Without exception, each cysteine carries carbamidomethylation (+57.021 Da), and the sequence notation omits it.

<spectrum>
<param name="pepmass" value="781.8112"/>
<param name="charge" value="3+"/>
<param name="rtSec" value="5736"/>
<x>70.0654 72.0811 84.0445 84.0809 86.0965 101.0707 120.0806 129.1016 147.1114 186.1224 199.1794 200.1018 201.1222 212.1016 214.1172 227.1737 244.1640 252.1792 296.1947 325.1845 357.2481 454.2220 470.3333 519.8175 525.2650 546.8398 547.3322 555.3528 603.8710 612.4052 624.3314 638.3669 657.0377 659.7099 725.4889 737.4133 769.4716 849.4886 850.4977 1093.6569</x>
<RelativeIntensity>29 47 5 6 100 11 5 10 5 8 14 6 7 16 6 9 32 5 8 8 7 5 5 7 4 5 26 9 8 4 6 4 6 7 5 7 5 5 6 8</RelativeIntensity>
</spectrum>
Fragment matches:
mz,ion
147.1114,y1
244.1640,y2
357.2481,y3
470.3333,y4
769.4716,y7
1093.6569,y10
547.3322,y10 2+
603.8710,y11 2+
227.1737,b2
612.4052,b6
725.4889,b7
519.8175,b11 2+
129.1016,y1-H2O
199.1794,a2
186.1224,GK internal
200.1018,AQ internal
201.1222,VT internal
212.1016,PN internal
214.1172,GGV internal
325.1845,LPN internal
525.2650,PNIQ[Deamidated]A internal
624.3314,PNIQ[Deamidated]AV internal
70.0654,immonium P
72.0811,immonium V
84.0445,immonium Q-NH3
84.0809,immonium K-NH3
86.0965,immonium L/I
101.0707,immonium Q
Suggested sequence: LLGKVTIAQGGVLPNIQ[Deamidated]AVLLPK
Match probability: 0.75
Competing matches: LLGKVTIAQGGVLPN[Deamidated]IQAVLLPK 0.15

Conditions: organism=Homo sapiens. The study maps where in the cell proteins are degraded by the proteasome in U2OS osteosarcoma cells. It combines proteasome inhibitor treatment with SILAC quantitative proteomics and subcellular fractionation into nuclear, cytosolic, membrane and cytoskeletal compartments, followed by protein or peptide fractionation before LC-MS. The sample: strain: U2OS; material: cells; method: SILAC labelling, Q Exactive. Cleaved with trypsin. MS2 fragmentation method: HCD.